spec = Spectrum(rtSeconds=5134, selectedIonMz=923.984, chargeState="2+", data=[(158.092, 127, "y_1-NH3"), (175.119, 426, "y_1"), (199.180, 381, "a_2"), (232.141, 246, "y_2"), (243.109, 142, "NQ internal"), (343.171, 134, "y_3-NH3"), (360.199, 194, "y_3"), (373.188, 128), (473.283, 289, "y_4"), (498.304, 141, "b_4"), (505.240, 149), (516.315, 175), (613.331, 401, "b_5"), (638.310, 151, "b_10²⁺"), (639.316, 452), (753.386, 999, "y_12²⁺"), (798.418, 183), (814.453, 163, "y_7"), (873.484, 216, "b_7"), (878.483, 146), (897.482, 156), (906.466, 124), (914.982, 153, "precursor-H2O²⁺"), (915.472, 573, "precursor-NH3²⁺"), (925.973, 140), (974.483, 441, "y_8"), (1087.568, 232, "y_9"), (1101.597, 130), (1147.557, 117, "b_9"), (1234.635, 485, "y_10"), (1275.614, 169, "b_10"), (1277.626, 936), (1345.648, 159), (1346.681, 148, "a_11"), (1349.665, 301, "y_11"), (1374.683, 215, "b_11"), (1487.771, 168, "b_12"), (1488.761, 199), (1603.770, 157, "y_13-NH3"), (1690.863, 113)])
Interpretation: LIDRDFIC(cam)NQVLQGR
Confidence: 99%
Theoretical neutral mass: 1845.9520 Da
Intensity explained: 69%
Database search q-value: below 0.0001
Source protein: ABC-type dipeptide transport system, periplasmic component (Ferpe_1462, H9UDD8)
Protein positions: 345-359
Protein's organism: Fervidobacterium pennivorans
Specificity: one end was not made by the enzyme

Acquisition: Sample from Fervidobacterium pennivorans DSM 9078. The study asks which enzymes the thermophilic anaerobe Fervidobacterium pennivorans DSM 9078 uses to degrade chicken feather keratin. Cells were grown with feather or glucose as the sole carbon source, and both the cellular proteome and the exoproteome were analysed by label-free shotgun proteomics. The sample: strain: DSM 9078; genome: CP003260. Proteolytic enzyme: trypsin. The experiment used Orbitrap Exploris 480 as its mass spectrometer.